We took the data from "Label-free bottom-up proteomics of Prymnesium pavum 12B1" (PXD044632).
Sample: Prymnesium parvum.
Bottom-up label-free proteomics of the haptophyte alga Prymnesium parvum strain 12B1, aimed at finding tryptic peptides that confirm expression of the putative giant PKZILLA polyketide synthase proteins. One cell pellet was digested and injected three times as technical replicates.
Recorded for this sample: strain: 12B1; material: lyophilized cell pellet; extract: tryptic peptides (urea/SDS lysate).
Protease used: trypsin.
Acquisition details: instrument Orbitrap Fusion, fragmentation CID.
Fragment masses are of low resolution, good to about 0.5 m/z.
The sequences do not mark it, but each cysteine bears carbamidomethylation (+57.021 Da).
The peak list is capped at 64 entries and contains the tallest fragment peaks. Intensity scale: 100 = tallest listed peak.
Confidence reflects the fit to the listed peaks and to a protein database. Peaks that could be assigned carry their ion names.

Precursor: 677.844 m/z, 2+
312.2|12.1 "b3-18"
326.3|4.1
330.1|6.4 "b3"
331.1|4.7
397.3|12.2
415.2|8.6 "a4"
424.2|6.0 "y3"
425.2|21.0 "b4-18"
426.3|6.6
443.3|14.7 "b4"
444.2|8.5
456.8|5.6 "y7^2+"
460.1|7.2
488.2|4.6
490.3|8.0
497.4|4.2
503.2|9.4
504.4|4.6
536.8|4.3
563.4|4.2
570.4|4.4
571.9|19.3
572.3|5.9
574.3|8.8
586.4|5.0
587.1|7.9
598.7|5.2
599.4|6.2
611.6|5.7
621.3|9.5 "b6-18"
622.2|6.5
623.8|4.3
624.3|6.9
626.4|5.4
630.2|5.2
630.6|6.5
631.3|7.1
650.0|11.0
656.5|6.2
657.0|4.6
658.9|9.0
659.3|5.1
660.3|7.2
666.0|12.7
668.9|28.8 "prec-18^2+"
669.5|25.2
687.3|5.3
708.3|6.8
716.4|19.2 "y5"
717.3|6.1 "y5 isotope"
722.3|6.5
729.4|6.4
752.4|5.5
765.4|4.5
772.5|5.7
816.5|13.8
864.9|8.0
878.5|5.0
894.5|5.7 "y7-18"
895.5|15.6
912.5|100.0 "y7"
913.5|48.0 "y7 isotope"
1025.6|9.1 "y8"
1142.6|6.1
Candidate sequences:
1) ESLLPVEYYNK | confident
Modifications: none
Chemical formula: C63H95N13O20
Intensity explained: 45%
Bonds covered: 4 of 10
Taxon: Prymnesium parvum
Precursor neutral mass: 1353.673 Da
Residues the ladder does not order: E1-L3, P5-V6, E7-Y8, Y9-K11